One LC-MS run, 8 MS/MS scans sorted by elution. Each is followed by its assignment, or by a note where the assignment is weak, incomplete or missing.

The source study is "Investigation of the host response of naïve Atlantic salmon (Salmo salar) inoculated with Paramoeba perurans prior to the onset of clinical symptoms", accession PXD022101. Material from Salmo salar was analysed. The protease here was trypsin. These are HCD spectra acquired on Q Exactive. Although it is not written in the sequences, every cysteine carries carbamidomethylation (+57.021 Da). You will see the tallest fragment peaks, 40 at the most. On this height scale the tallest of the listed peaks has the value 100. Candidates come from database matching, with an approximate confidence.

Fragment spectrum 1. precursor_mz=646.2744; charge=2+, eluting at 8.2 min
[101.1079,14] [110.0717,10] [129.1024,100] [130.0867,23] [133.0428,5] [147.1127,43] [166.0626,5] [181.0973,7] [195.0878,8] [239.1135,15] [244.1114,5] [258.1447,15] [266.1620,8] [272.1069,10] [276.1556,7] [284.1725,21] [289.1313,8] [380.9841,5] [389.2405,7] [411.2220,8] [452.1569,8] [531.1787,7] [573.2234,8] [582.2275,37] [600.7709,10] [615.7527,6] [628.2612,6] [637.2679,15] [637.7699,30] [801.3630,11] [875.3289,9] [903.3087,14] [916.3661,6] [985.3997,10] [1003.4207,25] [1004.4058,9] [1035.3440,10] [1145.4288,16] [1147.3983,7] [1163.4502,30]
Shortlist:
#1 KCSDSTSDLEK plus a sodium ion in place of a proton (+21.982 Da), site not determined - probable, 90%
Fragment ions: y1 +K 147.11; y2 +E 276.16; y3 +L 389.24; y7 801.36; y9 +SD 1003.42; y10 +C 1163.45; y10++ 582.23; b2 +KC 289.13; b8 903.31; b8++ 452.16; b10 +LE 1145.43; b10++ 573.22; y1-H2O 129.10; y1-NH3 130.09; y2-H2O 258.14; y9-H2O 985.40; b2-NH3 272.11; a1 101.11; parent-H2O++ 637.27; parent-NH3++ 637.77; imm(C(cam)) 133.04

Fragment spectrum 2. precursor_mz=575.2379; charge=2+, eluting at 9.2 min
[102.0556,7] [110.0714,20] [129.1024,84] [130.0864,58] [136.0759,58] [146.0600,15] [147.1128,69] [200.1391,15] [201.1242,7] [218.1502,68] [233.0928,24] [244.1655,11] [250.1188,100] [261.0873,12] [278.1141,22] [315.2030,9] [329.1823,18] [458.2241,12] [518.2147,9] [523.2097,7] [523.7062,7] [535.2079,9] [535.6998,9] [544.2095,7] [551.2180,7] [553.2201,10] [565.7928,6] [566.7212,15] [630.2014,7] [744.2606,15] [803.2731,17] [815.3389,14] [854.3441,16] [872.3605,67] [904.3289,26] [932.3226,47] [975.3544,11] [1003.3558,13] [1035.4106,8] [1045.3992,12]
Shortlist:
#1 NYGSTEEEAK + a sodium ion in place of a proton (+21.982 Da) (site open) - probable, 90%
Fragment ions: y1 +K 147.11; y2 +A 218.15; y7 815.34; y8 +G 872.36; y9 +Y 1035.41; y9++ 518.21; b2 +NY 278.11; b5 +GST 523.21; b7 +E[Cation:Na]E 803.27; b8 +E 932.32; b9 +A 1003.36; y1-H2O 129.10; y1-NH3 130.09; y2-H2O 200.14; y2-NH3 201.12; y3-H2O 329.18; y4-H2O 458.22; y8-H2O 854.34; b2-NH3 261.09; a2 250.12; a8 904.33; parent-NH3++ 566.72; imm(E) 102.06; imm(Y) 136.08

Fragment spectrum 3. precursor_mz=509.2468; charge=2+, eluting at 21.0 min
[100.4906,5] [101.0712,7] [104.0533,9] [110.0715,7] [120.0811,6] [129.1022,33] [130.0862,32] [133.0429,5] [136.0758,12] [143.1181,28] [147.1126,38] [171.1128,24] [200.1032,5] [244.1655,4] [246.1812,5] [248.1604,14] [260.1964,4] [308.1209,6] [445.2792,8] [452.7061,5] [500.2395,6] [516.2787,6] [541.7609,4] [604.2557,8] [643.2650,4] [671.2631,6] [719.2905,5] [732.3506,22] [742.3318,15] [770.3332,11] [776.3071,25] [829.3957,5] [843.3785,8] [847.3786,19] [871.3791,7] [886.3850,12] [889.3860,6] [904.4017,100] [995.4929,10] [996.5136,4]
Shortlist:
#1 IGDSEFVTK, carrying a sodium ion in place of a proton (+21.982 Da) at an undetermined site - probable, 90%
Fragment ions: y1 +K 147.11; y2 +T 248.16; y7 847.38; y8 +G 904.40; y8++ 452.71; b2 +IG 171.11; b3 +D[Cation:Na] 308.12; b6 +SEF 671.26; b7 +V 770.33; b8 +T 871.38; y1-H2O 129.10; y1-NH3 130.09; y8-H2O 886.39; a2 143.12; a6 643.27; parent-H2O++ 500.24; imm(F) 120.08

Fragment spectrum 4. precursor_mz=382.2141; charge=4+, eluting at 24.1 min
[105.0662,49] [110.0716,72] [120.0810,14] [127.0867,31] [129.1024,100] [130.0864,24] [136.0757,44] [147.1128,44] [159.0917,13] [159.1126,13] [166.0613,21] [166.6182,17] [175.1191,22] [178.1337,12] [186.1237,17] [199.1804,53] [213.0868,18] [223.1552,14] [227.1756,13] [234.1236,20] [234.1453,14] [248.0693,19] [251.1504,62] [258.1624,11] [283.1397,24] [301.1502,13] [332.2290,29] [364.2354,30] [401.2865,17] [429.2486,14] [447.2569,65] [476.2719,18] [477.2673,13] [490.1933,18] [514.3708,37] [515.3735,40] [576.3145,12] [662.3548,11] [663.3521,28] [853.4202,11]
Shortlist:
#1 IILHPDYNIN[Deamidated]GKK - likely, 70%
Fragment ions: y1 +K 147.11; y3 +GK 332.23; y3++ 166.62; y4 +N[Deamidated] 447.26; b2 +II 227.18; y1-H2O 129.10; y1-NH3 130.09; y4-H2O 429.25; a2 199.18; internal N[Deamidated]GK 301.15; internal ILH 364.24; internal PDYN 490.19; imm(H) 110.07; imm(Y) 136.08

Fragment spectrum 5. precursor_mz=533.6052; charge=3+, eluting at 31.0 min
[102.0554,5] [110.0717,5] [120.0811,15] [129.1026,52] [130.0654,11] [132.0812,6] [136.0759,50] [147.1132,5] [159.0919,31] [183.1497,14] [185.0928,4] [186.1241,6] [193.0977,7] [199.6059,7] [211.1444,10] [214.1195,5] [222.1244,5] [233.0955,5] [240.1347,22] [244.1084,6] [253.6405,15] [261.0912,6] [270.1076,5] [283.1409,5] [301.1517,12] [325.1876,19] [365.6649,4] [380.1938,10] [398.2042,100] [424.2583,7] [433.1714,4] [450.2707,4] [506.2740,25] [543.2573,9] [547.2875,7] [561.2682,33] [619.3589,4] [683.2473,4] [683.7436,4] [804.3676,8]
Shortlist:
#1 EKPLNVNGWYPN[Ammonia-loss]GK - possible, 40%
Fragment ions: y1 +K 147.11; y3 +N[Ammonia-loss]G 301.15; y4 +P 398.20; y4++ 199.61; y5 +Y 561.27; y7 +GW 804.37; y1-H2O 129.10; y2-H2O 186.12; y3-H2O 283.14; y4-H2O 380.19; y6-NH3++ 365.66; b2-H2O 240.13; b4-H2O 450.27; a1 102.06; internal PL-CO 183.15; internal PL 211.14; internal NV 214.12; internal GW 244.11; internal PLN 325.19; internal PLNV 424.26; imm(Y) 136.08; imm(W) 159.09

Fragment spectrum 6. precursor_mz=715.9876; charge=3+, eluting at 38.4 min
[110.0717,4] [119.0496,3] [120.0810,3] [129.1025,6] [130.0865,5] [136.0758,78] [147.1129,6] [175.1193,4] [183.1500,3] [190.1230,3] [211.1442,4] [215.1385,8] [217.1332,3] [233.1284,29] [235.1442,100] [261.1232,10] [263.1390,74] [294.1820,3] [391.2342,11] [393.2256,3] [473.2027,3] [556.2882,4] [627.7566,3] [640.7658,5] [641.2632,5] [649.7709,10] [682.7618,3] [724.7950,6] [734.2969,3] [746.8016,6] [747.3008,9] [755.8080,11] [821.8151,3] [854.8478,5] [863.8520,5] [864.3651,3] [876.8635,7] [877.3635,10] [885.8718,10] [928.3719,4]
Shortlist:
#1 YVIPYPDGPTDQQNEPFK with a calcium ion in place of two protons (+37.947 Da) (unlocalised) - possible, 40%
Fragment ions: y1 +K 147.11; y2 +F 294.18; y3 +P 391.23; y11++ 649.77; y13++ +PD 755.81; y15++ +PY 885.87; b2 +YV 263.14; y1-H2O 129.10; y1-NH3 130.09; y11-H2O++ 640.77; y11-NH3++ 641.26; y13-H2O++ 746.80; y13-NH3++ 747.30; y15-H2O++ 876.86; y15-NH3++ 877.36; a2 235.14; internal IP-CO 183.15; internal IP 211.14; internal PY-CO 233.13; internal PY 261.12; internal PYPD 473.20; imm(F) 120.08; imm(Y) 136.08

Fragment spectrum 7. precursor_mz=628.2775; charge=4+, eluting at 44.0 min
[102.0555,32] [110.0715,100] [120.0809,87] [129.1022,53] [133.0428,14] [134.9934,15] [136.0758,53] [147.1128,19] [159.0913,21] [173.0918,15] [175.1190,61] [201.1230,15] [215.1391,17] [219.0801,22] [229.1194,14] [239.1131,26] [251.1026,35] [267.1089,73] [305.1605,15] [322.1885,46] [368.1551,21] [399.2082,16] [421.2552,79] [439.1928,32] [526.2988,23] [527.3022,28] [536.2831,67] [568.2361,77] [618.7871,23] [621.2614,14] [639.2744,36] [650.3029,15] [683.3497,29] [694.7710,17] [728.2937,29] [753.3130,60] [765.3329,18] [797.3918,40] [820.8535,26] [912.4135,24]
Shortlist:
#1 HETAEANVECAPGPLDNFDVFR and a sodium ion in place of a proton (+21.982 Da), position not fixed by the fragments - probable, 90%
Fragment ions: y1 +R 175.12; y2 +F 322.19; y3 +V 421.26; y4 +D 536.28; y5 +F 683.35; y6 +N 797.39; y7 +D 912.41; b2 +HE 267.11; b3 +T 368.16; b4 +A 439.19; b5 +E 568.24; b6 +A 639.27; b7 +N 753.31; b13++ 694.77; y2-NH3 305.16; y14-H2O++ 820.85; b6-H2O 621.26; a2 239.11; internal TA 173.09; internal LD-CO 201.12; internal LD 229.12; imm(E) 102.06; imm(H) 110.07; imm(F) 120.08; imm(C(cam)) 133.04

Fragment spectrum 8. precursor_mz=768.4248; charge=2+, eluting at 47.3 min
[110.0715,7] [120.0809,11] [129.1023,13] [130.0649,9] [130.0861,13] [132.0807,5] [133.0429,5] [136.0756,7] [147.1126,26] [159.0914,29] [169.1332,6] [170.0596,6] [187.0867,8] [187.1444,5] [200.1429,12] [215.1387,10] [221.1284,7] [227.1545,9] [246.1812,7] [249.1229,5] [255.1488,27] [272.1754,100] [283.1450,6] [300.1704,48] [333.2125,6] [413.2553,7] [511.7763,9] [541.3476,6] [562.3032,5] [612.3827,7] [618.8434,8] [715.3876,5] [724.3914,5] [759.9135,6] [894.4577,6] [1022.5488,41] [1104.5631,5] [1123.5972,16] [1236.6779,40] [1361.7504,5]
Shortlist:
#1 WILTPTALGEVSVK, carrying a sodium ion in place of a proton (+21.982 Da) at an undetermined site - probable, 90%
Fragment ions: y1 +K 147.11; y2 +V 246.18; y3 +S 333.21; y10 1022.55; y10++ 511.78; y11 +T 1123.60; y11++ 562.30; y12 +L 1236.68; y12++ 618.84; b2 +WI 300.17; b3 +L 413.26; b10 1104.56; y1-H2O 129.10; y1-NH3 130.09; a2 272.18; parent-NH3++ 759.91; internal LT-CO 187.14; internal LT 215.14; imm(W) 159.09